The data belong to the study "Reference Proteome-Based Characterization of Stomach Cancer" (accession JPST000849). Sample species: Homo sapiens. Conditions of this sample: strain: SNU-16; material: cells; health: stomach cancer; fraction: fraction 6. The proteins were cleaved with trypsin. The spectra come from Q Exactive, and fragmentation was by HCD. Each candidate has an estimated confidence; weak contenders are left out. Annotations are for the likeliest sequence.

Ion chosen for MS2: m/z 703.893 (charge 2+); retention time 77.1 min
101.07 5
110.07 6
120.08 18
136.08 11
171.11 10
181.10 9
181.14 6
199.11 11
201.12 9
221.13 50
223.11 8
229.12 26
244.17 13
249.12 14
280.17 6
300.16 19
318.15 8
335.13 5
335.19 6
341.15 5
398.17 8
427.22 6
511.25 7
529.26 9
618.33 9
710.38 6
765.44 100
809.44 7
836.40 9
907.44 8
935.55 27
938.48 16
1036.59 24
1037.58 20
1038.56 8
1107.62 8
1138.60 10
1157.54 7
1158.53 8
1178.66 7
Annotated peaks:
181.14	y1 +R[Label:13C(6)]
765.44	y6
935.55	y8 +GI
1036.59	y9 +T
1107.62	y10 +A
1178.66	y11 +A
229.12	b2 +ID
300.16	b3 +A
529.26	b6 +ATG
511.25	b6-H2O
201.12	a2
171.11	internal GI
Likeliest peptide: IDAATGIPVTTWR[Label:13C(6)] - high
PTMs: a heavy SILAC label on R13
Molecular formula: C57[13C]6H101N17O19
Matched intensity: 46%
Protein: Fermitin family homolog 1 (FERMT1, Q9BQL6)
Protein positions: 593-605
Taxon: Homo sapiens
Observed mass: 1405.771 Da
Residues the ladder does not order: I1-D2, P8-W12